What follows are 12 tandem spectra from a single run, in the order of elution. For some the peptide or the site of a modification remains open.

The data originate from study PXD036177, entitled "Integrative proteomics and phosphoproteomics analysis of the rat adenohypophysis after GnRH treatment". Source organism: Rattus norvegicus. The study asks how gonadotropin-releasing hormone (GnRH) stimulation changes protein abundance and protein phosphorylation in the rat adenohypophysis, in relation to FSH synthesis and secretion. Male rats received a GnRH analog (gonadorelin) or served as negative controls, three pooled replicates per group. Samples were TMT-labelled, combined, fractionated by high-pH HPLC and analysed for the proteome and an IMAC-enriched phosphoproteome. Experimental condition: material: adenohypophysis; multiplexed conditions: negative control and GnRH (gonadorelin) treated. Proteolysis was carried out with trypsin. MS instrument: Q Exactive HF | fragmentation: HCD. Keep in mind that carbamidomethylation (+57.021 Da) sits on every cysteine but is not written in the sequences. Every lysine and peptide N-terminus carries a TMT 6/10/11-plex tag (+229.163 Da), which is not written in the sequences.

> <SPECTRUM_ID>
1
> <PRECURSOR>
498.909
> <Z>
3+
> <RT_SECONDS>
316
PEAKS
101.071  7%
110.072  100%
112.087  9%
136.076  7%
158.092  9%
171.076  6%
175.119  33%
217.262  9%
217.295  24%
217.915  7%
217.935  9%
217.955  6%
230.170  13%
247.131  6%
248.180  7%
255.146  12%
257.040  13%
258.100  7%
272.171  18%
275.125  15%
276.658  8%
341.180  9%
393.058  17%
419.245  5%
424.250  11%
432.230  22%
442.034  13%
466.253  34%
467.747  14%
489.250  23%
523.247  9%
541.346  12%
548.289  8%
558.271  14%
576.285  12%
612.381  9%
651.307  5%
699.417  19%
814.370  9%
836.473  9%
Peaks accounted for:
110.072,immonium H
175.119,y1
230.170,cleaved tag
424.250,b2
112.087,immonium R-NH3
341.180,b4 2+
158.092,y1-NH3
814.370,y7
523.247,y5
276.658,b3 2+
136.076,immonium Y
101.071,immonium Q
651.307,y6
Matches:
1. GHQEYQSSSSR | likely
Precursor neutral mass: 1493.705 Da

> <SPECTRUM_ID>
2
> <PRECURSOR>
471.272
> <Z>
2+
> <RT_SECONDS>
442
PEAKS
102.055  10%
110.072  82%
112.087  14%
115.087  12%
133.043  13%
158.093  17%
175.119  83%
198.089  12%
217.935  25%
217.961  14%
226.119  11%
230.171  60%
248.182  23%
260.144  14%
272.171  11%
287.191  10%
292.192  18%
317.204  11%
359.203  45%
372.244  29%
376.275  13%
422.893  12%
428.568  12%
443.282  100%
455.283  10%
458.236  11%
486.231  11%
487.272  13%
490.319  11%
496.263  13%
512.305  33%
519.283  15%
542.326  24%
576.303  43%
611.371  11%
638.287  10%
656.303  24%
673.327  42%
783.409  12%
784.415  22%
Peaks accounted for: none made
Matches: no peptide assigned
Precursor neutral mass: 940.529 Da

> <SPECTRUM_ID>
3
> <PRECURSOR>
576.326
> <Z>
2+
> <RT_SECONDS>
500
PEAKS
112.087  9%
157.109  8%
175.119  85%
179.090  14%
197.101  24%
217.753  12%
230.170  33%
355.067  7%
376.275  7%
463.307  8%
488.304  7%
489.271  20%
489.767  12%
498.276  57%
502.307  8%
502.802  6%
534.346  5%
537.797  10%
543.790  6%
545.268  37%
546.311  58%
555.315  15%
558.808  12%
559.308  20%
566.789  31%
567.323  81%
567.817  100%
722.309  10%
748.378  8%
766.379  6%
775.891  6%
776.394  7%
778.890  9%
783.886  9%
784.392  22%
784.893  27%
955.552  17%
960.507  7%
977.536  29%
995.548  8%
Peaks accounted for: none made
Matches: none found
Precursor neutral mass: 1150.637 Da

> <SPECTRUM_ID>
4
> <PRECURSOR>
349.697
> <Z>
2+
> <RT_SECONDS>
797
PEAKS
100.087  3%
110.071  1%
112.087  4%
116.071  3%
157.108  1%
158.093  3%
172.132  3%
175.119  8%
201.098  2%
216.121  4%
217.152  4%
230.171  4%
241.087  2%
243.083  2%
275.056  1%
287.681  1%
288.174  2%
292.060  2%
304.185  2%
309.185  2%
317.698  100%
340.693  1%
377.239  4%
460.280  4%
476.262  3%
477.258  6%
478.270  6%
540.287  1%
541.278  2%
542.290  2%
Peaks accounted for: none made
Matches: no peptide assigned
Precursor neutral mass: 697.379 Da

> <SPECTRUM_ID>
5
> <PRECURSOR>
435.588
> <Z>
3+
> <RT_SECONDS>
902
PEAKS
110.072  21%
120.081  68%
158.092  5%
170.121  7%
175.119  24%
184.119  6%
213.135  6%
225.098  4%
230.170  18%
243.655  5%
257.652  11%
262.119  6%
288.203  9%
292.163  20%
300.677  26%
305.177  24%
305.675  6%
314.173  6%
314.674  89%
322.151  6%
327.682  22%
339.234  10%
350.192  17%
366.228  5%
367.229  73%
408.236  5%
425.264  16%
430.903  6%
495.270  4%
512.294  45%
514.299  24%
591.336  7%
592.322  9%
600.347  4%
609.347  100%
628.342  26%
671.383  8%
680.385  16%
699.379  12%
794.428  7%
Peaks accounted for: none made
Matches: unassigned
Precursor neutral mass: 1303.742 Da
Several fragments fit a peptide of similar m/z: HFNAPSHIR, 3+, precursor 436.58. Ions: y1 175.119, y2 288.203, y3 425.264, y4 512.294, b2 514.299, y5 609.347, b3 628.342, y6 680.385, b4 699.379, y7 794.428

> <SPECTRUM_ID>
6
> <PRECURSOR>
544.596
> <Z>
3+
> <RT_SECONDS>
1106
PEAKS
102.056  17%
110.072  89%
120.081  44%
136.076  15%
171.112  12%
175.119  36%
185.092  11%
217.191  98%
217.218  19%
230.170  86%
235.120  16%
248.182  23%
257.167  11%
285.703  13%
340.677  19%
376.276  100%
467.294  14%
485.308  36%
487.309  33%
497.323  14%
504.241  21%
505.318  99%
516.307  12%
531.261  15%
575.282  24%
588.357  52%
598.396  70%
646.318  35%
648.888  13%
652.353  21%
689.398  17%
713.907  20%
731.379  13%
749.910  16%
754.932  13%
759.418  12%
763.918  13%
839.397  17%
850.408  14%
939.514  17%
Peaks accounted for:
110.072,immonium H
230.170,cleaved tag
120.081,immonium F
175.119,y1
646.318,b4
575.282,b3
504.241,b2
839.397,y7
850.408,b6
Matches:
1. CNAAFGAHDFHR | likely
Precursor neutral mass: 1630.766 Da

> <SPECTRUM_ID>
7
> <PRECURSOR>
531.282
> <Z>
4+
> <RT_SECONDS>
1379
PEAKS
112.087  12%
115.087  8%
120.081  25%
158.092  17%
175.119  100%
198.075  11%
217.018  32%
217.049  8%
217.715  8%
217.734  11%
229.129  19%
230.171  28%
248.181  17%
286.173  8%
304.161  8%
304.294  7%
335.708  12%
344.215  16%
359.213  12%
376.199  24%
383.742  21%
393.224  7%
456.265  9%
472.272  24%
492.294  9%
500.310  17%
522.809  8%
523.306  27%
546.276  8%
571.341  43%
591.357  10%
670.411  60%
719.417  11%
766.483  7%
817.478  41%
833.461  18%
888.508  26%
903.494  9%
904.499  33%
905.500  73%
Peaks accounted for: none made
Matches: unknown
Precursor neutral mass: 2121.099 Da

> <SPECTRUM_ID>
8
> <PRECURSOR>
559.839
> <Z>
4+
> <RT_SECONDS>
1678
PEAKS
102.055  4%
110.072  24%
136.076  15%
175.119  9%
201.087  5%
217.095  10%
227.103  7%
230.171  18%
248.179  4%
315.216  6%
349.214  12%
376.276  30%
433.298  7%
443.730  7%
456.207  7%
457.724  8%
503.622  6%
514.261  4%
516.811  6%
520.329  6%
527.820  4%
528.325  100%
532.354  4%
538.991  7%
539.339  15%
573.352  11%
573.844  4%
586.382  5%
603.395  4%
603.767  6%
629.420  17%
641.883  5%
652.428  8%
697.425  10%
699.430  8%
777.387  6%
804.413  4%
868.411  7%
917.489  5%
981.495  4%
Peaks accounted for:
376.276,y1
110.072,immonium H
230.171,cleaved tag
629.420,y4
573.352,b6 2+
516.811,b5 2+
503.622,b9 3+
315.216,y4 2+
641.883,b7 2+
102.055,immonium E
Matches:
1. KTETNLHPEVPGVK | very likely
Molecular formula: C92[13C]12H173N22[15N]3O28
Precursor neutral mass: 2235.327 Da

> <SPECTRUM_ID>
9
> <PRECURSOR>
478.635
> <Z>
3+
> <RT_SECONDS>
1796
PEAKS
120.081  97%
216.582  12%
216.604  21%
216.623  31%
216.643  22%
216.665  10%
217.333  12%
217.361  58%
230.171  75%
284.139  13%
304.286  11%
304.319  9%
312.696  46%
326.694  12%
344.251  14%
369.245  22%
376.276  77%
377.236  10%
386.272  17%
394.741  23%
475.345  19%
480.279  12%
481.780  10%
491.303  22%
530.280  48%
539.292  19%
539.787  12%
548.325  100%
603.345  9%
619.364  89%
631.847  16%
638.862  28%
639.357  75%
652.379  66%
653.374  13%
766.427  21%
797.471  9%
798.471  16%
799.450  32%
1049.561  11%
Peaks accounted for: none made
Matches: unassigned
Precursor neutral mass: 1432.883 Da

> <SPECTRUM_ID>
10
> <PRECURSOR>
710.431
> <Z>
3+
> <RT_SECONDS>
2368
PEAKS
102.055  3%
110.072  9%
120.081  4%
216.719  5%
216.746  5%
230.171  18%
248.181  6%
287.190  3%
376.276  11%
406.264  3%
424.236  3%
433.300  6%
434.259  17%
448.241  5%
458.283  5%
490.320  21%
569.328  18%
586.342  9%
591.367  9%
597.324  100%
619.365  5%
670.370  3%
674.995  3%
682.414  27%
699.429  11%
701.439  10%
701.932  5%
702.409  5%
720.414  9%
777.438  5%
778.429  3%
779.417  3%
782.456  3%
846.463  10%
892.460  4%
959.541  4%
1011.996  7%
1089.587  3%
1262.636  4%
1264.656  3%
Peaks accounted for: none made
Matches: no peptide assigned
Precursor neutral mass: 2128.271 Da
Several fragments fit a peptide of similar m/z: IDQLM(ox)IEM(ox)DGTENK, 3+, precursor 709.70. Ions: y1 376.276, b2 458.283, y2 490.320, b3 586.342, y3 619.365, y4 720.414, b5 846.463, y6 892.460, b6 959.541

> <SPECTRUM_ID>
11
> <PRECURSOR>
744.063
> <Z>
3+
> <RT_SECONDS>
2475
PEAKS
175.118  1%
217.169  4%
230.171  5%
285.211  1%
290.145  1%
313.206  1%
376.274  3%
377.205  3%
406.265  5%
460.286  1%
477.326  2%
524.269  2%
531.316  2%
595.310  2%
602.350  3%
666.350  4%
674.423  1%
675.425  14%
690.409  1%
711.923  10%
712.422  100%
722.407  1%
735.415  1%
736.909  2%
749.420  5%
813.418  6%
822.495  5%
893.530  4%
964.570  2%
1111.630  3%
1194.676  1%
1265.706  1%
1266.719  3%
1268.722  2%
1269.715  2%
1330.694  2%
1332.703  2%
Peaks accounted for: none made
Matches: no reliable match
Precursor neutral mass: 2229.167 Da
Several fragments fit a peptide of similar m/z: M(ox)FAAFPTTK, 2+, precursor 744.42. Ions: y1 376.274, y2 477.326, b3 595.310, b4 666.350, y4 675.425, b5 813.418, y5 822.495, y6 893.530, y7 964.570, y8 1111.630

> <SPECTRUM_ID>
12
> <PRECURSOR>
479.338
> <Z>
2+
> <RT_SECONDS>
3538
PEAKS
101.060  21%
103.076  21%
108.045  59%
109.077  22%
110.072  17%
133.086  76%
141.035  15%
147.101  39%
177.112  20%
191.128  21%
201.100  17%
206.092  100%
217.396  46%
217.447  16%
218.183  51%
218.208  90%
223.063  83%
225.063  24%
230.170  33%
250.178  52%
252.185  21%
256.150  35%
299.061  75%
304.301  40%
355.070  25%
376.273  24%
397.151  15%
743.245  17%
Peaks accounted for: none made
Matches: no peptide assigned
Precursor neutral mass: 956.661 Da